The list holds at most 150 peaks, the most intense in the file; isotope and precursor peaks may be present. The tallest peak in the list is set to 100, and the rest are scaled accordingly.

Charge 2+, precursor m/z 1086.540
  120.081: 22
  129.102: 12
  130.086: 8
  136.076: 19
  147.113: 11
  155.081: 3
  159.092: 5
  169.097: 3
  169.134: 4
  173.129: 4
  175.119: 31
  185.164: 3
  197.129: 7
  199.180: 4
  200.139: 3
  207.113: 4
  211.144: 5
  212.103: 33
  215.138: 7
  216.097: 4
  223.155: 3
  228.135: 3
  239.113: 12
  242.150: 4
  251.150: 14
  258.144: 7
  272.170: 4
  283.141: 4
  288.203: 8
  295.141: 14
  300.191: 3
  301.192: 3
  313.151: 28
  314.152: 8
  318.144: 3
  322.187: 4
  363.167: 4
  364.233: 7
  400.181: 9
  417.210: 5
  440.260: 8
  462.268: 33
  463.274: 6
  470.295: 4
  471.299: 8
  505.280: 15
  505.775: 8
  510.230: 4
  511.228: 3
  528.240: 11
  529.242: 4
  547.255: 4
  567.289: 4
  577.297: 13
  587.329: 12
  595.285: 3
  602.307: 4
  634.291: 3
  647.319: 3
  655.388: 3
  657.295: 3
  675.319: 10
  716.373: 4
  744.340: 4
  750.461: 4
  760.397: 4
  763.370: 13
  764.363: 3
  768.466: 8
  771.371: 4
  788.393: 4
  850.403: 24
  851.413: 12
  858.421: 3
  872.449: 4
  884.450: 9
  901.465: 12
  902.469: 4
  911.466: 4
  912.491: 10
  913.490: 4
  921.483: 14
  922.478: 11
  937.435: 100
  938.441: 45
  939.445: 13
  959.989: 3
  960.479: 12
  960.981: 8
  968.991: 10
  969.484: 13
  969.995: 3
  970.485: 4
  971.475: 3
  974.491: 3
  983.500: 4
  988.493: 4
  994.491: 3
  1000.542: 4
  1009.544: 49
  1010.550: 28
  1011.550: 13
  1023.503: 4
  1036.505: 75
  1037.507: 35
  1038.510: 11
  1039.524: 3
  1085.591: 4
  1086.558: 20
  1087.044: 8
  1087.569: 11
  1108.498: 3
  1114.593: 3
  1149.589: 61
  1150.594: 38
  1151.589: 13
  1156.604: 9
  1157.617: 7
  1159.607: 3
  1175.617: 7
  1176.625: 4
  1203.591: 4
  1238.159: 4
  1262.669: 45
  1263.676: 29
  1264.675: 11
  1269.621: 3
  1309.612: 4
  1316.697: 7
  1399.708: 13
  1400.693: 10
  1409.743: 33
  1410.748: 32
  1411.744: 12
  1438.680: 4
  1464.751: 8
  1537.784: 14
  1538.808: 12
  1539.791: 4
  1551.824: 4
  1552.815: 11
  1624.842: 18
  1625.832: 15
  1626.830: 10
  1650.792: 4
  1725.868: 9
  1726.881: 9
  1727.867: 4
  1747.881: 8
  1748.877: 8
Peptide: FSPNTSQFLLVSSWDTSVR with an M+1 precursor [0.90]
Intensity explained: 59%; Source protein: Mitotic checkpoint protein BUB3 (BUB3, O43684); Precursor neutral mass: 2171.065 Da (M+1 peak)
Fragment annotation: imm F = 120.081, imm W = 159.092, y1 = 175.119, a2 = 207.113, internal-PN = 212.103, internal-NT = 216.097, internal-PNT-18 = 295.141, internal-LVS = 300.191, internal-PNT = 313.151, internal-PNT M+1 = 314.152, internal-SQF = 363.167, internal-SPNT = 400.181, y4 = 462.268, y4 M+1 = 463.274, internal-PNTSQ = 528.240, internal-PNTSQ M+1 = 529.242, b5 = 547.255, y5 = 577.297, b6 = 634.291, b7-18 = 744.340, y13-18^2 = 760.397, y6 = 763.370, y7 = 850.403, y7 M+1 = 851.413, y16-18^2 = 911.466, y8 = 937.435, y8 M+1 = 938.441, y8 M+2 = 939.445, y17-18^2 = 959.989, y17-17^2 = 960.479, y17-17^2 M+1 = 960.981, y17^2 = 968.991, y17^2 M+1 = 969.484, y9 = 1036.505, y9 M+1 = 1037.507, y9 M+2 = 1038.510, y10 = 1149.589, y10 M+1 = 1150.594, y10 M+2 = 1151.589, y11 = 1262.669, y11 M+1 = 1263.676, y11 M+2 = 1264.675, y12 = 1409.743, y12 M+1 = 1410.748, y12 M+2 = 1411.744, y13 = 1537.784, y14 = 1624.842, y14 M+1 = 1625.832, y14 M+2 = 1626.830, y15 = 1725.868, y15 M+1 = 1726.881

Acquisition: In terms of species, the sample is from Homo sapiens. The sample: run type: fraction series; strain: HEK293; material: cells; dose: 250 µg peptide; fraction: 04. Proteolytic enzyme: trypsin. Peptide fragmentation: HCD.